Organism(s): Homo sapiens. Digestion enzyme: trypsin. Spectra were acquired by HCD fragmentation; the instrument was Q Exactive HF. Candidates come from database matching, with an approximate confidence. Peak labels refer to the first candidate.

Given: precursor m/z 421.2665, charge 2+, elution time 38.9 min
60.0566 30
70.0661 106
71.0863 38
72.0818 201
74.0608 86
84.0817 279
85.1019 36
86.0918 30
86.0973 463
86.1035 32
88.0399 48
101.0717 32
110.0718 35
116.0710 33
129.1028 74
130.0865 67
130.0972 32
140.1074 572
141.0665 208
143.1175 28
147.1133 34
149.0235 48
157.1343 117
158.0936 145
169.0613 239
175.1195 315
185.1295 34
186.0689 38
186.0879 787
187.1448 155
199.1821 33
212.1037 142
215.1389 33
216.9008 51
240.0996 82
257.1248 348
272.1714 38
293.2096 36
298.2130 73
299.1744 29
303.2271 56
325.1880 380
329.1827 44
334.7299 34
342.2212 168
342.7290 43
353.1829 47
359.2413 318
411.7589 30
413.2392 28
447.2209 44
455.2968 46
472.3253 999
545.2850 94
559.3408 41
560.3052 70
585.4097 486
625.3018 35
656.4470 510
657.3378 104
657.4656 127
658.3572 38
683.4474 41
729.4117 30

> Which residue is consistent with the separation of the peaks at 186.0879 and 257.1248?
Here the gap is 71.0369, a match for alanine (A) with its residue mass of 71.0371.

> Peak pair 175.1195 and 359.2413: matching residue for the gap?
Peak-to-peak difference 184.1218; matches lysine (K) with propionylation, residue mass 184.1212.

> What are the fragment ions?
{"175.1195": "y1", "359.2413": "y2", "472.3253": "y3", "585.4097": "y4", "293.2096": "y4 2+", "656.4470": "y5", "186.0879": "b2", "257.1248": "b3", "455.2968": "y3-NH3", "169.0613": "b2-NH3", "240.0996": "b3-NH3", "353.1829": "b4-NH3", "158.0936": "a2", "157.1343": "int. AL-CO", "185.1295": "int. AL", "298.2130": "int. IK[+56.0262]", "299.1744": "int. NAL", "86.0973": "immonium L/I"}

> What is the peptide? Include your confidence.
ANALIK[+56.0262]R (0.90)

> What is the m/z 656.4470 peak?
The peak at m/z 656.4470 comes from y5, that is, the last 5 residues (ALIKR), charge 1+.

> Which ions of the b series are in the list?
b2 and b3.